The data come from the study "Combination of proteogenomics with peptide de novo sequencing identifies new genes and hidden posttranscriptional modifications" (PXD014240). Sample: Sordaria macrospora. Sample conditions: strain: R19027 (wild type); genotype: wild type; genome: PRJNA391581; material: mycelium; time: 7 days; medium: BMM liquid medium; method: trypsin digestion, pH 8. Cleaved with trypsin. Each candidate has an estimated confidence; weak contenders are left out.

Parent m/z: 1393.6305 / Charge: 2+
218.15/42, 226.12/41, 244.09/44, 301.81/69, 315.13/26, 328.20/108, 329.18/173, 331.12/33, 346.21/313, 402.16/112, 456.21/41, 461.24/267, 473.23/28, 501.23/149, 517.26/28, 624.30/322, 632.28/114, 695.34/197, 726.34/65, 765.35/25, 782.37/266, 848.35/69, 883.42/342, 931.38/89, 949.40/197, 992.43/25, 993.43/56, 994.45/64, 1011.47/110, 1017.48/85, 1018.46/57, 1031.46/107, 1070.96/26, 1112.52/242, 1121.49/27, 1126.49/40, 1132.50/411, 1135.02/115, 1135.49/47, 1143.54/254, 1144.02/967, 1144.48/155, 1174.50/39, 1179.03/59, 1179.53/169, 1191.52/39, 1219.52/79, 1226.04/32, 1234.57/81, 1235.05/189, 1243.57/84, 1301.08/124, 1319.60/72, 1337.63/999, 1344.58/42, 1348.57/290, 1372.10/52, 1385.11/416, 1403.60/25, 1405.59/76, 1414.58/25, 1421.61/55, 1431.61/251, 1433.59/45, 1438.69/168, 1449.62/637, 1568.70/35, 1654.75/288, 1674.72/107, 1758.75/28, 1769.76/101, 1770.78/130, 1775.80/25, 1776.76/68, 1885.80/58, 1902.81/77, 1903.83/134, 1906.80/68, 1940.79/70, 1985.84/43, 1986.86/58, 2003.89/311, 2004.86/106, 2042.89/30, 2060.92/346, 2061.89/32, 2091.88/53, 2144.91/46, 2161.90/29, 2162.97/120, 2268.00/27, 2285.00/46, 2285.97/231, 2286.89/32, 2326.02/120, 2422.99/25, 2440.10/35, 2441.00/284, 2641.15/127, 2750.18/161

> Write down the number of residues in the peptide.
26 residues.

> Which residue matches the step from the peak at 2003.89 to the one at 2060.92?
A gap of 57.03 fits glycine (G), residue mass 57.02.

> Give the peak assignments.
218.15 [y2], 346.21 [y3], 461.24 [y4], 624.30 [y5], 695.34 [y6], 782.37 [y7], 883.42 [y8], 1011.47 [y9], 1112.52 [y10], 1337.63 [y12], 1438.69 [y13], 1654.75 [y15], 1769.76 [y16], 2003.89 [y18], 2060.92 [y19], 1179.03 [y22^2], 501.23 [b5], 726.34 [b7], 1017.48 [b10], 1132.50 [b11], 1219.52 [b12], 1348.57 [b13], 1449.62 [b14], 1674.72 [b16], 1775.80 [b17], 1903.83 [b18], 2004.86 [b19], 2162.97 [b21], 2326.02 [b22], 328.20 [y3-H2O], 329.18 [y3-NH3], 994.45 [y9-NH3], 993.43 [y18-H2O^2], 2042.89 [y19-H2O], 2268.00 [y21-H2O], 765.35 [b8-H2O], 1431.61 [b14-H2O], 1758.75 [b17-NH3], 1986.86 [b19-H2O], 473.23 [a5], 1385.11 [prec-NH3^2], 226.12 [int PQ], 244.09 [int DQ], 315.13 [int DQA], 331.12 [int SDQ], 402.16 [int SDQA], 456.21 [int ETPQ], 632.28 [int PQGPHD]

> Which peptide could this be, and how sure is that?
VSDQAPQGPHDSETPQTQTSAYDQAK - confident

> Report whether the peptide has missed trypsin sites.
No.

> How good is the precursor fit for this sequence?
Calc. m/z 1393.6286, error +1.3 ppm.

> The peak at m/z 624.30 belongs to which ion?
m/z 624.30 represents y5, namely the last 5 residues (YDQAK), charge 1+.

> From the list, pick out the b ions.
b5, b7, b10, b11, b12, b13, b14, b16, b17, b18, b19, b21 and b22.